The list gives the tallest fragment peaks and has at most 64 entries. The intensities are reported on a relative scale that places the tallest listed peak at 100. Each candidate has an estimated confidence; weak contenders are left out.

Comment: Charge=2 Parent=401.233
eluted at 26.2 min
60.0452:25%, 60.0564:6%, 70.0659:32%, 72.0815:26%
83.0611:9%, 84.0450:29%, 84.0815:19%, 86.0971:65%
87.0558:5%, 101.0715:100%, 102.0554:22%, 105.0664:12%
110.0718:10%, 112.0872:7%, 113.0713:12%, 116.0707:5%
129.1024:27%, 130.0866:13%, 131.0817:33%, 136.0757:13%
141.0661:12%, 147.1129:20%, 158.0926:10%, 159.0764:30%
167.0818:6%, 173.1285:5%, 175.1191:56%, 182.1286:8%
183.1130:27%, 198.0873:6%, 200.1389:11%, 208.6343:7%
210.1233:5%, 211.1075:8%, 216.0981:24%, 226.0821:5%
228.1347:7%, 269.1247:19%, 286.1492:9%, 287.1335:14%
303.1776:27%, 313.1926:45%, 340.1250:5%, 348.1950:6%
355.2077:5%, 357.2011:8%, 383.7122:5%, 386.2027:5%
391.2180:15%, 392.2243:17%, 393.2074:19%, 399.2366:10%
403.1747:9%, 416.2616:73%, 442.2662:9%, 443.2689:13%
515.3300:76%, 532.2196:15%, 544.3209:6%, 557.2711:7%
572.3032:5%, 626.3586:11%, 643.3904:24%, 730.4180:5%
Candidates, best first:
- ASQVLQR [99%]
Share of listed intensity explained: 63% | Cleavages seen: 6 of 6 | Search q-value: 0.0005
Peak labels:
| m/z | ion |
|---|---|
| 175.1191 | y1 |
| 303.1776 | y2 |
| 416.2616 | y3 |
| 515.3300 | y4 |
| 643.3904 | y5 |
| 730.4180 | y6 |
| 159.0764 | b2 |
| 287.1335 | b3 |
| 386.2027 | b4 |
| 158.0926 | y1-NH3 |
| 286.1492 | y2-NH3 |
| 399.2366 | y3-NH3 |
| 626.3586 | y5-NH3 |
| 357.2011 | y6-NH3^2+ |
| 141.0661 | b2-H2O |
| 269.1247 | b3-H2O |
| 131.0817 | a2 |
| 392.2243 | prec-H2O^2+ |
| 198.0873 | int SQ-H2O |
| 200.1389 | int QV-CO |
| 216.0981 | int SQ |
| 228.1347 | int QV |
| 60.0452 | imm. S |
| 72.0815 | imm. V |
| 84.0450 | imm. Q-NH3 |
| 86.0971 | imm. L/I |
| 101.0715 | imm. Q |
| 112.0872 | imm. R-NH3 |

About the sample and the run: The sample was obtained from Mus musculus. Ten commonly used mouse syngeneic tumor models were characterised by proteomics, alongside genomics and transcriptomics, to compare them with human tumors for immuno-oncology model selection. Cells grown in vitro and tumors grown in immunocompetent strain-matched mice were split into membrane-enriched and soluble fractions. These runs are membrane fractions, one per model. Experimental condition: strain: EMT6; tumor type: breast cancer; extract: membrane-enriched fraction. Enzyme: trypsin. The spectra come from Q Exactive, and fragmentation was by HCD.